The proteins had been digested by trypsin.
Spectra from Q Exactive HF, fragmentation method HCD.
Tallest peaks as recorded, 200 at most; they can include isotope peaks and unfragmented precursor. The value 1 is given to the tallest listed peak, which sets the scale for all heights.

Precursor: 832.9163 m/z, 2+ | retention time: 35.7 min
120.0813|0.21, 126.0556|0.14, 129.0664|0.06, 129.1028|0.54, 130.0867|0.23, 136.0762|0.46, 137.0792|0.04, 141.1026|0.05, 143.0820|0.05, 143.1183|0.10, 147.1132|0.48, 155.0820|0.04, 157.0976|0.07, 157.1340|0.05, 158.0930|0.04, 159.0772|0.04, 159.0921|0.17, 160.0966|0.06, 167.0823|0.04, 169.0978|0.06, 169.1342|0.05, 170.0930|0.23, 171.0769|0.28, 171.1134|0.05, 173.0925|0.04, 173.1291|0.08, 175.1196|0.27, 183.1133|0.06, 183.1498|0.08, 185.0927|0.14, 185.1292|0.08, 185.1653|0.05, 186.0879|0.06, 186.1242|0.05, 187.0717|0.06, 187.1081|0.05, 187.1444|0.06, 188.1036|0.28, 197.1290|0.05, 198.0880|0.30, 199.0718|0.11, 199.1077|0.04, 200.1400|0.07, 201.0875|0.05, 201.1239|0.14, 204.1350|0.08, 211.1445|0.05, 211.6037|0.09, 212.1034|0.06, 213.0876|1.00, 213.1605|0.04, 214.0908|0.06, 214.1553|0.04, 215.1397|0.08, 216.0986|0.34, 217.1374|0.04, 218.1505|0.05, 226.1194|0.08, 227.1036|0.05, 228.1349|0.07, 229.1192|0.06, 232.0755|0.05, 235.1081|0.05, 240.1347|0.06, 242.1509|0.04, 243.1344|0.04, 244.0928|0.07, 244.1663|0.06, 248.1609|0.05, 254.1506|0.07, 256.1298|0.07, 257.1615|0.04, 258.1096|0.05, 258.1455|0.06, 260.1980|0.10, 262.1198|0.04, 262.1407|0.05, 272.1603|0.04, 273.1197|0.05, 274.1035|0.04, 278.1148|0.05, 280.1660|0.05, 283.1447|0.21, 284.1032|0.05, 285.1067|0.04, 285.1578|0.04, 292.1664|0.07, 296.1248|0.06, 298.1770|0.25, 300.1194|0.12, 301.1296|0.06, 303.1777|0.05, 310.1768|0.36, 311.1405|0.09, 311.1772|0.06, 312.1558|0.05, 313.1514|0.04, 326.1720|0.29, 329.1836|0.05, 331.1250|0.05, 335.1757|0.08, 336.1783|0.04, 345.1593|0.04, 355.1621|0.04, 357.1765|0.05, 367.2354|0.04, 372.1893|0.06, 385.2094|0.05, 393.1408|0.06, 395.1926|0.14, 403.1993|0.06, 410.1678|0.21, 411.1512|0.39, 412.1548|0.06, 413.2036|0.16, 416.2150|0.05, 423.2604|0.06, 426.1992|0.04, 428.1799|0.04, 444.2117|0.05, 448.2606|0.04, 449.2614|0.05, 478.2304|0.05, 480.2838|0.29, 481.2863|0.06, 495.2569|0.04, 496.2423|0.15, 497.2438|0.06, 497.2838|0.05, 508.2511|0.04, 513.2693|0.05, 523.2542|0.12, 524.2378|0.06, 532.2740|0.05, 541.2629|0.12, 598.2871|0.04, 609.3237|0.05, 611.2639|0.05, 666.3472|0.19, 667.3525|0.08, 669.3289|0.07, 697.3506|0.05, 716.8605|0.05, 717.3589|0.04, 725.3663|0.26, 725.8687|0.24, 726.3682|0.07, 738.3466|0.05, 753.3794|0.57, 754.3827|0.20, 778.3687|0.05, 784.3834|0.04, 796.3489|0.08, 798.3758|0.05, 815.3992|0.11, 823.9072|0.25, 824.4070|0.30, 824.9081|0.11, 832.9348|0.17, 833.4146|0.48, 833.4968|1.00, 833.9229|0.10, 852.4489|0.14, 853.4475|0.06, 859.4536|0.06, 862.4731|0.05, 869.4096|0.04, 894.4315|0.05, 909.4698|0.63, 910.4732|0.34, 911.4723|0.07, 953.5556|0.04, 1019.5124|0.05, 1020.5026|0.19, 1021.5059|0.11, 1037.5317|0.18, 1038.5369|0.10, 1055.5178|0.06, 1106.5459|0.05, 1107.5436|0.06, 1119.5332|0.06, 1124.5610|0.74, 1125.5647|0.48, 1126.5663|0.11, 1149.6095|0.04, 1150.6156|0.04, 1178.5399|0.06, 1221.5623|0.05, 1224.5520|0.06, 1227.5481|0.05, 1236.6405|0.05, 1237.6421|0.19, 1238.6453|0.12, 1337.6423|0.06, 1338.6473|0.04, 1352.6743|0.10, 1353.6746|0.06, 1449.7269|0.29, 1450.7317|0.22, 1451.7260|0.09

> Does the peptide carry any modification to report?
No reportable modification.

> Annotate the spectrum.
147.11,y1+ +K
310.18,y2+ +Y
423.26,y3+ +L
480.28,y4+ +G
609.32,y5+ +E
666.35,y6+ +G
753.38,y7+ +S
852.45,y8+ +V
909.47,y9+ +G
1037.53,y10+ +Q
1124.56,y11+ +S
1237.64,y12+ +I
1352.67,y13+ +D
1449.73,y14+ +P
725.37,y14++
216.10,b2+ +QS
313.15,b3+ +P
428.18,b4+ +D
541.26,b5+ +I
129.10,y1-H2O+
130.09,y1-NH3+
292.17,y2-H2O+
1019.51,y10-H2O+
1020.50,y10-NH3+
1106.55,y11-H2O+
1107.54,y11-NH3+
198.09,b2-H2O+
199.07,b2-NH3+
296.12,b3-NH3+
410.17,b4-H2O+
411.15,b4-NH3+
523.25,b5-H2O+
524.24,b5-NH3+
611.26,b6-NH3+
738.35,b7-H2O+
796.35,b8-NH3+
894.43,b9-H2O+
1224.55,b13-H2O+
1337.64,b14-H2O+
188.10,a2+
285.16,a3+
513.27,a5+
823.91,prec-H2O++
143.12,internal GL-CO
157.10,internal GV
158.09,internal QG-CO
159.08,internal GE-CO
167.08,internal SP-H2O
169.10,internal VS-H2O
171.11,internal GL
173.13,internal IS-CO
183.11,internal IS-H2O
185.09,internal SP
186.09,internal QG
187.07,internal GE
187.11,internal VS
201.12,internal IS
213.09,internal PD
229.12,internal DI
244.09,internal GEG
273.12,internal SQG
274.10,internal SGE
300.12,internal SPD
326.17,internal PDI
329.18,internal ISQ
331.13,internal SGEG
357.18,internal GEGL
372.19,internal SQGV
413.20,internal SPDI
444.21,internal DISQ
598.29,internal PDISQG
136.08,immonium Y
137.08,immonium Y iso1
214.09,internal PD iso1
311.18,y2+ iso1
412.15,b4-NH3+ iso1
481.29,y4+ iso1
667.35,y6+ iso1
725.87,y14++ iso1
726.37,y14++ iso2
754.38,y7+ iso1
824.41,prec-H2O++ iso1
824.91,prec-H2O++ iso2
853.45,y8+ iso1
910.47,y9+ iso1
911.47,y9+ iso2
1021.51,y10-NH3+ iso1
1038.54,y10+ iso1
1125.56,y11+ iso1
1126.57,y11+ iso2
1238.65,y12+ iso1
1338.65,b14-H2O+ iso1
1353.67,y13+ iso1
1450.73,y14+ iso1
1451.73,y14+ iso2

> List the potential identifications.
QSPDISQGVSGEGLYK
Confidence in the match: confident, 99%

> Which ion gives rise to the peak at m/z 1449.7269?
The annotation at m/z 1449.7269 is y14+, which stands for the last 14 residues (PDISQGVSGEGLYK), charge 1+.